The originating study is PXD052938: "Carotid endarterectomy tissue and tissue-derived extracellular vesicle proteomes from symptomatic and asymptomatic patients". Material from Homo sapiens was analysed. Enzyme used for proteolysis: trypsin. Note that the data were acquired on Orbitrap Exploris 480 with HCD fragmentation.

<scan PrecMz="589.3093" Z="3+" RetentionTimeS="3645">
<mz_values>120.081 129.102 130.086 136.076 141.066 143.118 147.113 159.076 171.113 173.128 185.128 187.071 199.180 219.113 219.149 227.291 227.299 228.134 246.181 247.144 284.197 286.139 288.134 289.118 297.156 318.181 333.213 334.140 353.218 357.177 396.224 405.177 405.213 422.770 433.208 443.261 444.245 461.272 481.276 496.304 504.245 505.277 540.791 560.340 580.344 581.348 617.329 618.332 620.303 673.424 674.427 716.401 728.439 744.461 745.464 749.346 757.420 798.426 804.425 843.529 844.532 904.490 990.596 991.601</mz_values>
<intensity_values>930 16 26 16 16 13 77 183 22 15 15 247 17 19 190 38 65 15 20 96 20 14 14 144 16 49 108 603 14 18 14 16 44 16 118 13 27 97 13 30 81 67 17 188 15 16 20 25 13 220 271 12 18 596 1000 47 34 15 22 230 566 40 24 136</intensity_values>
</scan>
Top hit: ASTLRLDFIEDPNFK
Match confidence: 99%
Modifications: none | Chemical formula: C80H124N20O25 | Monoisotopic mass: 1764.9046 Da | Error: +0.8 ppm | Intensity explained: 21% | Backbone bonds with an ion: 7 of 14 | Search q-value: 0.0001 | Protein: Voltage-dependent calcium channel subunit alpha-2/delta-2 (CACNA2D2, Q9NY47) | Residues: 184-198 | Precursor neutral mass: 1764.906 Da
Assigned peaks:
immonium F 120.081
b2 159.076
y1 147.113
y4 505.277
y6 749.346
b8 904.490
b7 757.420
y1-17 130.086
y13^2 804.425
b2-18 141.066
y1-18 129.102
y5 620.303
Another precursor seems to contribute: DAFVAIVQSVK, 2+, precursor 588.83. Ions: b2 187.071, y2 246.181, y3 333.213, b3 334.140, b4 433.208, y4 461.272, b5 504.245, y5 560.340, b6 617.329, y6 673.424, b7 716.401, y7 744.461, y8 843.529, y9 990.596